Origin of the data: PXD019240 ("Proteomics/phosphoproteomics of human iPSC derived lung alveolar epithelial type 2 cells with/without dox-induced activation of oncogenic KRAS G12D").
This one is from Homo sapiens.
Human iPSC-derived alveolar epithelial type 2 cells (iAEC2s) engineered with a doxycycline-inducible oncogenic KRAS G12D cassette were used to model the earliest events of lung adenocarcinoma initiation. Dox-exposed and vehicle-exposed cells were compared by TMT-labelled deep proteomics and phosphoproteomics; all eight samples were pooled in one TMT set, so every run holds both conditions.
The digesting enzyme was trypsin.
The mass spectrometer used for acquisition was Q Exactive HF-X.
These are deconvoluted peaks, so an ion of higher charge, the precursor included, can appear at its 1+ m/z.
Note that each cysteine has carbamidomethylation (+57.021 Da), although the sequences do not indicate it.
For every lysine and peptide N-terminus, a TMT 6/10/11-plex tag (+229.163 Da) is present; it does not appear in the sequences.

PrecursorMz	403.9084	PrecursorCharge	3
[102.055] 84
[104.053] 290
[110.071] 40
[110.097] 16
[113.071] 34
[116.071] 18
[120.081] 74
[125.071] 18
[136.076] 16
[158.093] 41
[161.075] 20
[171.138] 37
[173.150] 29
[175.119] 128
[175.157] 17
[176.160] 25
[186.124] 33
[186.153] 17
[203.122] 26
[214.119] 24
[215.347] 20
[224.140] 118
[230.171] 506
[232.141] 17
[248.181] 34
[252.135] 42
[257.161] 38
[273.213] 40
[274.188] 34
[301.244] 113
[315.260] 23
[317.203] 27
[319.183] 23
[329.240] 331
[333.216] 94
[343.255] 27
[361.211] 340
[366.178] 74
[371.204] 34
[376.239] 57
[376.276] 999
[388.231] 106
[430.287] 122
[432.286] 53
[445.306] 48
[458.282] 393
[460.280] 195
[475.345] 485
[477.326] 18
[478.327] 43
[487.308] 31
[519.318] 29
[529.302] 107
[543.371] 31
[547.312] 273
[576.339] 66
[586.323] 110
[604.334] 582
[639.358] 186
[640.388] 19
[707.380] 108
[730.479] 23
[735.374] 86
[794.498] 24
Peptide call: MVSGMVK
Match confidence: very high
Modified residues: only the fixed ones
Error: +0.6 ppm
Share of listed intensity explained: 61%
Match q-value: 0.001
Protein: Lysine--tRNA ligase (KARS1, Q15046)
Location: 357-363
Taxon: Homo sapiens
Neutral mass: 1208.703 Da
Residues the ladder does not order: none
Peaks accounted for: 376.276: y1 | 475.345: y2 | 361.211: b1 | 460.280: b2 | 547.312: b3 | 604.334: b4 | 735.374: b5 | 529.302: b3-H2O | 586.323: b4-H2O | 333.216: a1 | 432.286: a2 | 519.318: a3 | 576.339: a4 | 707.380: a5 | 104.053: imm. M | 230.171: intact tag